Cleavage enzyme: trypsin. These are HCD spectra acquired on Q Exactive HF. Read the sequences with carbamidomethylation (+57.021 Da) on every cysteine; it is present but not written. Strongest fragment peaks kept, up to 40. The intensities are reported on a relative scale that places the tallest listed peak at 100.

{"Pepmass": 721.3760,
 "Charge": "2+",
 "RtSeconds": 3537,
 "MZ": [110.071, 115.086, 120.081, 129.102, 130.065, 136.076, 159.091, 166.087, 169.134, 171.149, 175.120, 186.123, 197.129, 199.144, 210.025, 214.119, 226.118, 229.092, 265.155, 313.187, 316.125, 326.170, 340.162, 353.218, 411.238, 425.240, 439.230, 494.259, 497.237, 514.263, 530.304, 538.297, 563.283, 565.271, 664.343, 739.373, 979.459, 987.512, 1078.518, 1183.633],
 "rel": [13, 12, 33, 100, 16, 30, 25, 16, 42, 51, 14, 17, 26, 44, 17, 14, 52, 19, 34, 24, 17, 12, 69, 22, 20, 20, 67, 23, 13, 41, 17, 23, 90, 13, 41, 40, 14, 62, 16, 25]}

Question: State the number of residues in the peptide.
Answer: Number of residues: 13.

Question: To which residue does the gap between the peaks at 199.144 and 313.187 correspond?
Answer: They sit 114.043 apart, and that matches asparagine (N) (residue mass 114.043).

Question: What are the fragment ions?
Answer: 166.087 [y1 +F] | 265.155 [y2 +V] | 199.144 [b2 +VV] | 313.187 [b3 +N] | 514.263 [b5 +NS] | 739.373 [b7 +PQ] | 1078.518 [b10 +PQN] | 497.237 [b5-NH3] | 171.149 [a2] | 316.125 [int NNS] | 340.162 [int PQN] | 439.230 [int PQNV] | 538.297 [int PQNVV] | 565.271 [int PQPQN] | 664.343 [int PQPQNV] | 120.081 [imm(F)]

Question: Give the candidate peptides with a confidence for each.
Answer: VVNNSPQPQNVVF [99%]

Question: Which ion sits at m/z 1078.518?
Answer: m/z 1078.518 is due to b10, that is, the first 10 residues (VVNNSPQPQN), charge 1+.